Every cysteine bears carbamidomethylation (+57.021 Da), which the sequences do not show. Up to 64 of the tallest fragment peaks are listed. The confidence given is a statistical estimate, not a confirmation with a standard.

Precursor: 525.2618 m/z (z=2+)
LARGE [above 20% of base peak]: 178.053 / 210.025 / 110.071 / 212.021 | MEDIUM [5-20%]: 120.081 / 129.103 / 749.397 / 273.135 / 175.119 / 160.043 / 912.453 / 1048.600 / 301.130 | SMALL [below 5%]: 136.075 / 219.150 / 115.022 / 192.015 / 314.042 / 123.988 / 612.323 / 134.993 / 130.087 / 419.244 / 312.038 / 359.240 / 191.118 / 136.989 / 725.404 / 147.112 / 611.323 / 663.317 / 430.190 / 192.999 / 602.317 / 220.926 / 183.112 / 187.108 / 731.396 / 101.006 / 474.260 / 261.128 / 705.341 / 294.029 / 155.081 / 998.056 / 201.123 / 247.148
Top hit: HYFAGDALR
Posterior probability: 99%
Also possible: -
Molecular formula: C48H68N14O13; Precursor mass error: +0.0 ppm; Intensity explained: 25%; Backbone bonds with an ion: 6 of 8; Precursor neutral mass: 1048.509 Da
Fragment assignments:
- 110.07: imm. H
- 120.08: imm. F
- 136.08: imm. Y
- 175.12: y1+
- 273.14: a2+
- 301.13: b2+
- 359.24: y3+
- 430.19: b3-H2O+
- 474.26: y4+
- 602.32: y6+
- 731.40: y7-H2O+
- 749.40: y7+
- 912.45: y8+

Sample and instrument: Proteins were digested with trypsin. The experiment used Orbitrap Fusion as its mass spectrometer. Fragment peaks have been charge-reduced to 1+ wherever their charge could be determined.